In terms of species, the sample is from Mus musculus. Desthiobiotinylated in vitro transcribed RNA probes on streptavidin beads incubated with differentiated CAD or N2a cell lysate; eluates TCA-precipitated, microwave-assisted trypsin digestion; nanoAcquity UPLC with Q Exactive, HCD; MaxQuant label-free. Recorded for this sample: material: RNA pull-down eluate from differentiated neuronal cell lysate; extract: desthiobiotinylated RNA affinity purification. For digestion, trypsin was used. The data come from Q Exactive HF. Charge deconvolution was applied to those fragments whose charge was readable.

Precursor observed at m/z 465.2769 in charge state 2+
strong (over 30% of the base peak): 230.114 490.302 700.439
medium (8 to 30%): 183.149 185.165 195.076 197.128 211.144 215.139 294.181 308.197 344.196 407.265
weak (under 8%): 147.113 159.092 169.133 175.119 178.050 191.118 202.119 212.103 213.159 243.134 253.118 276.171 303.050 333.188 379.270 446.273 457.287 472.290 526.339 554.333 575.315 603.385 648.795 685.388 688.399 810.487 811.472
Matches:
* TQPLPVFK, probability 99%
Mods: none | Molecular formula: C45H72N10O11 | Error: +1.1 ppm | Share of listed intensity explained: 75% | Source protein: Lysine-specific demethylase 9 (Rsbn1, Q80T69) | Location: 767-774 | Species: Mus musculus | Neutral mass: 928.539 Da | Residues whose order the peaks leave open: T1-Q2, P5-V6
Marked peaks: y4 (490.302); y6 (700.439); b2 (230.114); y2 (294.181); int(PV) (197.128); int(PLPV) (407.265); int(PVF) (344.196); int(PL) (211.144); int(PLP) (308.197); int(PL-CO) (183.149); b2-H2O (212.103); int(PLPVF) (554.333); y1 (147.113); int(PV-CO) (169.133); y5 (603.385); a2 (202.119); y2-H2O (276.171); y7-NH3 (811.472); y4-H2O (472.290)